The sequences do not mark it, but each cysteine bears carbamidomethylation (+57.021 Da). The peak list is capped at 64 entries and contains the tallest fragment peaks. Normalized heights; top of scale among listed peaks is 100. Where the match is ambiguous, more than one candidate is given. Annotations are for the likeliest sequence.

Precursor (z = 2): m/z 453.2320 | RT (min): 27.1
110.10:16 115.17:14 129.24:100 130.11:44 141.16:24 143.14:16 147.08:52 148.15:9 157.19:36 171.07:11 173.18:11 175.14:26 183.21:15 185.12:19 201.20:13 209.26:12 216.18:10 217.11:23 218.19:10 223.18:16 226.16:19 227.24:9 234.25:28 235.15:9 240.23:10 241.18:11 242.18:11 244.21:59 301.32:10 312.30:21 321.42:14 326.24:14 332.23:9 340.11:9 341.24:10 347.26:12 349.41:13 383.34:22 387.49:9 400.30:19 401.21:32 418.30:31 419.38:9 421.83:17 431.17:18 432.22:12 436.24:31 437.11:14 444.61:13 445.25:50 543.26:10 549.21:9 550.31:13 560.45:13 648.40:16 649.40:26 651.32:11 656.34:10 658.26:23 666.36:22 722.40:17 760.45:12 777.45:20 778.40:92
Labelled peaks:
y1-18 129.24
b2 244.21
y1 147.08
y4 418.30
y2 234.25
y7 777.45
y4-18 400.30
b2-18 226.16
y3 347.26
a2 or y2-18 216.18
b3-18 341.24
y4+i 419.38
Top hit: KDDEALSK [confident]
Calculated monoisotopic mass: 904.4502 Da
Intensity explained: 28%
Bond coverage: 6 of 7
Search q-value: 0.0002
Precursor neutral mass: 904.449 Da
Order taken from the database: D3-E4

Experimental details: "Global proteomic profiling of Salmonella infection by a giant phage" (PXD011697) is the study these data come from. Organism of origin: Salmonella phage SPN3US. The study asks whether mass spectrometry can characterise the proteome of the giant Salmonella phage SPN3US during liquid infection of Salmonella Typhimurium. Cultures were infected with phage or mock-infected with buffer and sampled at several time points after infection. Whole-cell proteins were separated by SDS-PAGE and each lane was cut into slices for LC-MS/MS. Conditions of this sample: material: cells; medium: M9CA medium with glucose. Proteins were digested with trypsin. The instrument was Orbitrap Fusion Lumos. Fragment m/z values are accurate only to about 0.5.